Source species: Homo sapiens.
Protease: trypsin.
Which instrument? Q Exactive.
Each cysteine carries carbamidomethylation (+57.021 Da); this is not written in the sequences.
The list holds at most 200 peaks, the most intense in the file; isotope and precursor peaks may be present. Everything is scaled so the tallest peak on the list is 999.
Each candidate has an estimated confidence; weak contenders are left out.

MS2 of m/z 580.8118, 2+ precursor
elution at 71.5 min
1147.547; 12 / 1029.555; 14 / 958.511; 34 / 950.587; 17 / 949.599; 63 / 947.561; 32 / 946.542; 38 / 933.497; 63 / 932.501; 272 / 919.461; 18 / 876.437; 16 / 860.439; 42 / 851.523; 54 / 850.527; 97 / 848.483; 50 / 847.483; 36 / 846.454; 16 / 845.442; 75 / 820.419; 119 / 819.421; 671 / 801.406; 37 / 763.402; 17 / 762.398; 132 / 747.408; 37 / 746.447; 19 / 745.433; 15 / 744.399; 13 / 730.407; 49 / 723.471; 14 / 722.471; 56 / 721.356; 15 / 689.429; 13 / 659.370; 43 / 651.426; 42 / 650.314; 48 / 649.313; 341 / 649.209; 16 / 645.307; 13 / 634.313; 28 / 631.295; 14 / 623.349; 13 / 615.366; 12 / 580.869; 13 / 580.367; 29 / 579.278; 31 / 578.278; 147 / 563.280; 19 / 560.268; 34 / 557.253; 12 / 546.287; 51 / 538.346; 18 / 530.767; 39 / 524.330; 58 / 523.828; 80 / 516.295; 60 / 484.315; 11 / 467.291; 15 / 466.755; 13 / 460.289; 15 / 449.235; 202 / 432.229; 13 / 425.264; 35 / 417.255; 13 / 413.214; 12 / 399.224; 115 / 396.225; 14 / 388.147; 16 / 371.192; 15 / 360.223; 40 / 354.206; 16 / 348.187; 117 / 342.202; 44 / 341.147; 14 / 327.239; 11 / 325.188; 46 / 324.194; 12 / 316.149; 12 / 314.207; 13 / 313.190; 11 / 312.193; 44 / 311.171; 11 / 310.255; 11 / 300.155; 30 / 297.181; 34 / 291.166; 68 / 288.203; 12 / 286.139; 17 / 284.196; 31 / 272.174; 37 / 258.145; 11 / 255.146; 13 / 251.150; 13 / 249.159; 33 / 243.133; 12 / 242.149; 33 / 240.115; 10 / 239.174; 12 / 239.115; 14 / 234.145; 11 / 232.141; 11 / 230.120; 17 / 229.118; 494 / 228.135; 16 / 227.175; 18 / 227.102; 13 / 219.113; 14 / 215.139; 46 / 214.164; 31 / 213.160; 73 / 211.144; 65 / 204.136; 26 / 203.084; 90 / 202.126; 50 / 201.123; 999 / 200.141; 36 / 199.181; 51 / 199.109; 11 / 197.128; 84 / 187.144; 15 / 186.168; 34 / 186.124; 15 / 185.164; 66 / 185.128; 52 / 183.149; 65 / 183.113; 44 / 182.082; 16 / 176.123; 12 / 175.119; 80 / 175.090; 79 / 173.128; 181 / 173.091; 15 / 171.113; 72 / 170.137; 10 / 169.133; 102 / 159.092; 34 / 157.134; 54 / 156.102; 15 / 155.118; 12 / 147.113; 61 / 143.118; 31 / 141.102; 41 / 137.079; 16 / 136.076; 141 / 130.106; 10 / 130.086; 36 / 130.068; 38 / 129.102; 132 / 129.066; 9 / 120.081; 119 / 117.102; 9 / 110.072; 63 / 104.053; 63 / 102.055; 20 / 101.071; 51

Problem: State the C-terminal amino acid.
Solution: The residue is lysine (K).

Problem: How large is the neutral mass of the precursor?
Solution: Neutral mass: 1159.609 Da; formula: (m/z − 1.00728) × 2.

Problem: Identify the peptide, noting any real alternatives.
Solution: DIIGLAETGSGK, probability 0.99

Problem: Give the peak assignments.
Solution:
147.113	y1 +K
204.136	y2 +G
291.166	y3 +S
348.187	y4 +G
449.235	y5 +T
578.278	y6 +E
649.313	y7 +A
762.398	y8 +L
819.421	y9 +G
932.501	y10 +I
466.755	y10(2+)
229.118	b2 +DI
342.202	b3 +I
399.224	b4 +G
129.102	y1-18
130.086	y1-17
186.124	y2-18
560.268	y6-18
801.406	y9-18
324.194	b3-18
201.123	a2
314.207	a3
143.118	internal IG-28
157.134	internal LA-28
171.113	internal IG
185.128	internal LA
199.181	internal II-28
227.175	internal II
242.149	internal GLA
284.196	internal IIG
371.192	internal GLAE
102.055	Imm-E
130.106	y1-18+i
202.126	a2+i
230.120	b2+i
579.278	y6+i
650.314	y7+i
763.402	y8+i
820.419	y9+i
933.497	y10+i

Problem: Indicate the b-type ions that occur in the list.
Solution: b2, b3 and b4.

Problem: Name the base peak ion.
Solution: The peak at m/z 201.123 belongs to a2, i.e. the first 2 residues (DI), charge 1+, minus CO.

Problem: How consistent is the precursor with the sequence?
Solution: The calculated m/z is 580.8115, so the error is +0.5 ppm.